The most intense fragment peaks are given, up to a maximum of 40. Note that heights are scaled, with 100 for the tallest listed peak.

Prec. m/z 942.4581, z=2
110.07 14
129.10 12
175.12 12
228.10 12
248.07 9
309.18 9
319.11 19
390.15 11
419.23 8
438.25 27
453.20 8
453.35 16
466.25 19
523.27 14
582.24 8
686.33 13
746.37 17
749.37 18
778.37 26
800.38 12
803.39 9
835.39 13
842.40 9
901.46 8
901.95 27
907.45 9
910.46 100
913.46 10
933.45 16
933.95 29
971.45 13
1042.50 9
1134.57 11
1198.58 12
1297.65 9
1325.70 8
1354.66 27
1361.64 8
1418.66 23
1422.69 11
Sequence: LTNHGYNIEFIEMM[Oxidation]R - weak, 55%; LTNHGYNIEFIEM[Oxidation]MR - weak, 45%
The fragments leave the site open.
From protein: DNA-directed RNA polymerase subunit epsilon (rnpZA, A0A1D2KQ32) | Measured neutral mass: 1882.902 Da
Explained peaks under the best match: precursor-CH4SO++ at 910.46, precursor-NH3++ at 933.95, a4 at 438.25, y11-CH4SO at 1354.66, y11 at 1418.66, b4 at 466.25, precursor-H2O++ at 933.45, Imm-H at 110.07, b5 at 523.27, y7 at 971.45, y13++ at 835.39, b6 at 686.33, y1 at 175.12, y9 at 1198.58, b7 at 800.38, y9-CH4SO at 1134.57, b8 at 913.46, y6 at 842.40, y7-CH4SO at 907.45, b9 at 1042.50, y13-CH4SO++ at 803.39, y3 at 453.20, y4 at 582.24, y10 at 1361.64

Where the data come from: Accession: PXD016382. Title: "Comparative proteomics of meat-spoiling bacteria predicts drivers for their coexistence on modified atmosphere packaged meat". Recorded for this sample: material: bacterial cells; medium: meat simulation medium; time: exponential growth phase. The proteins had been digested by trypsin. Spectra were recorded on Q Exactive HF-X using HCD fragmentation.